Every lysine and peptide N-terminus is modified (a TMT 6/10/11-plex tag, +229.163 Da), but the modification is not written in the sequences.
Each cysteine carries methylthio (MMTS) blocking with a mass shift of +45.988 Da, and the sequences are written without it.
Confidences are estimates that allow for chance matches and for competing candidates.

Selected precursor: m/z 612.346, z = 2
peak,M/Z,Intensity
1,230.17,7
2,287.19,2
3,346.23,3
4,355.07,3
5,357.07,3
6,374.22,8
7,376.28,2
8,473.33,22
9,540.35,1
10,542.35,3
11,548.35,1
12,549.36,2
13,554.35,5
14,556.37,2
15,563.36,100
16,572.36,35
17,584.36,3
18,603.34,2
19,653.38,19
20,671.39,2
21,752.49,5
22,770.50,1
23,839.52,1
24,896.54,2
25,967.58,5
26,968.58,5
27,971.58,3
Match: GSPLS[+79.9663]PK - 0.99
Modified residues: phosphorylation on S5
Monoisotopic mass: 1222.6728 Da
Bond coverage: 5 of 6
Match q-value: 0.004
From protein: Nascent polypeptide-associated complex subunit alpha, muscle-specific form (Naca, P70670)
Location: 1173-1179
Specificity: one end was not made by the enzyme
Residues the ladder does not order: P3-L4
Ion assignments: y1 = 376.28, y2 = 473.33, b1 = 287.19, b2 = 374.22, b4 = 584.36, y3-H3PO4 = 542.35, y5-H3PO4 = 752.49, y6-H3PO4 = 839.52, b5-H3PO4 = 653.38, a2 = 346.23, a4 = 556.37, prec-H3PO4^2+ = 563.36, prec-H2O^2+ = 603.34, whole tag = 230.17

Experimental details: The sample was obtained from Mus musculus. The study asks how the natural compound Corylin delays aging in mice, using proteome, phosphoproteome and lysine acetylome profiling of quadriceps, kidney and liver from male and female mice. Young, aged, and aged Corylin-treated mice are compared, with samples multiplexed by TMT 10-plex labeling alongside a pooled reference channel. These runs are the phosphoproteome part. Recorded for this sample: strain: C57BL/6J; material: quadriceps muscle; extract: TiO2 phosphopeptide enrichment (acetyl-lysine flow-through); sex: male; mixed groups: young, aged, aged + Corylin, pooled reference. The proteins had been digested by trypsin. Note that the instrument was Orbitrap Fusion Lumos.